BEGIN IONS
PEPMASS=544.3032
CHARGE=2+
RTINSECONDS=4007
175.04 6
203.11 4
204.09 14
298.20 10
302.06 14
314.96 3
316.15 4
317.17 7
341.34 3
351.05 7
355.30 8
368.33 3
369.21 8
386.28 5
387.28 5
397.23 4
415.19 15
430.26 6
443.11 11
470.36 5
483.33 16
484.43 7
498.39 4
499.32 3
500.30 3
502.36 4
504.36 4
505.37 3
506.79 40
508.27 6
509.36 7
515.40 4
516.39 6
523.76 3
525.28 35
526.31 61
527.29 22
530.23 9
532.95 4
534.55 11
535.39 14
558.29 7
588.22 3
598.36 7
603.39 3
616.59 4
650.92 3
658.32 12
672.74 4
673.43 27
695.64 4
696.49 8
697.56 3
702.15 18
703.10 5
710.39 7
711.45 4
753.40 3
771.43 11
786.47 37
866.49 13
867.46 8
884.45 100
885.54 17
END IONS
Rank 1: SDVLDQLLKG - 99%
Mods: none | Elemental formula: C47H82N12O17 | Theoretical neutral mass: 1086.5921 Da | Mass error: -0.2 ppm | Bond coverage: 8 of 9 | Precursor neutral mass: 1086.592 Da
Fragment ions: 884.45 (b8); 506.79 (b9^2); 786.47 (y7); 673.43 (y6); 885.54 (y8); 415.19 (b4); 302.06 (b3); 535.39 (p-18^2); 204.09 (y2); 866.49 (b8-18); 658.32 (b6); 771.43 (b7); 530.23 (b5); 558.29 (y5); 317.17 (y3); 175.04 (a2); 430.26 (y4); 203.11 (b2); 397.23 (b4-18); 753.40 (b7-18)

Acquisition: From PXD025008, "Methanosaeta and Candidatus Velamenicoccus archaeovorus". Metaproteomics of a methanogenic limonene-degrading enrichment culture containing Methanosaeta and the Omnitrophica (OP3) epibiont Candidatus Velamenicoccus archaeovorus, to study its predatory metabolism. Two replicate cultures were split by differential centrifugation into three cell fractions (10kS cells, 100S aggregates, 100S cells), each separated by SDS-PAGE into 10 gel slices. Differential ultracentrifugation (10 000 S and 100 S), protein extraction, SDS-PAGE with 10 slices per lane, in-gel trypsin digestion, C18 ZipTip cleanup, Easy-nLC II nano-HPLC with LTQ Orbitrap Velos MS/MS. The sample: run type: fraction series; organism: Methanosaeta and Candidatus Velamenicoccus archaeovorus (enrichment culture); material: cells; medium: methanogenic medium with limonene as carbon source; fraction: gel slice 10. Proteolysis: trypsin. MS/MS on LTQ Orbitrap Velos, fragmentation by CID. MS2 resolution: low (0.5 m/z tolerance).